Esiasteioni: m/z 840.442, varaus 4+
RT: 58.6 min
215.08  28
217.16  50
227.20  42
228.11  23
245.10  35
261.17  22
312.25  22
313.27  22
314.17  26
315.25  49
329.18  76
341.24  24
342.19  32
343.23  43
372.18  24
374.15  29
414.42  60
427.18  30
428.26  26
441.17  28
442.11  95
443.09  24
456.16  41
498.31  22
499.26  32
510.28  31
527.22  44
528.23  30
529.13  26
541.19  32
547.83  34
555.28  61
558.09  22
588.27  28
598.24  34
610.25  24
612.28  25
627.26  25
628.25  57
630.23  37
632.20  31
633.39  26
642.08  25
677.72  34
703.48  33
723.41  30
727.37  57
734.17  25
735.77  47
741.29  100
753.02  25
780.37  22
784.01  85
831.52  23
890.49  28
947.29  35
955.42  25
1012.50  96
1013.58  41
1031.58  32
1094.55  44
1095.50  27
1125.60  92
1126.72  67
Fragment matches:
m/z 315.25: y3+ +PAK
m/z 632.20: y6+ +AVF
m/z 1094.55: y10+
m/z 734.17: y14++
m/z 723.41: y20+++
m/z 227.20: b2+ +II
m/z 703.48: b12++
m/z 753.02: b13++ +V
m/z 890.49: b15++ +QM[+15.9949]
m/z 947.29: b16++ +L
m/z 1095.50: y10+ isotope
Peptide: IIEENHTKPEDVVQM[+15.9949]LLSATPDLHAVFPAK
ID confidence: 90%
Modified residues: oxidation on M15 | Calculated mass: 3357.7279 Da | Bond coverage: 9 of 29 | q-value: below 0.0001 | Source protein: Chorismate mutase AroH (aroH, P19080) | Residues: 31-60 | Neutral mass: 3357.739 Da | Order not shown by the fragments: E3-E10, D11-V12, Q14-M15, L17-T20, P21-H24, A25-F27, P28-K30

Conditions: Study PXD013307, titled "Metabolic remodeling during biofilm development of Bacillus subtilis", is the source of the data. The sample derives from Bacillus subtilis subsp. subtilis NCIB 3610 = ATCC 6051 = DSM 10. Sample details: strain: NCIB 3610; material: pellicle biofilm cells; time: 28 h. Cleaved with trypsin. Fragmented using HCD. Fragment tolerance: 0.5 m/z.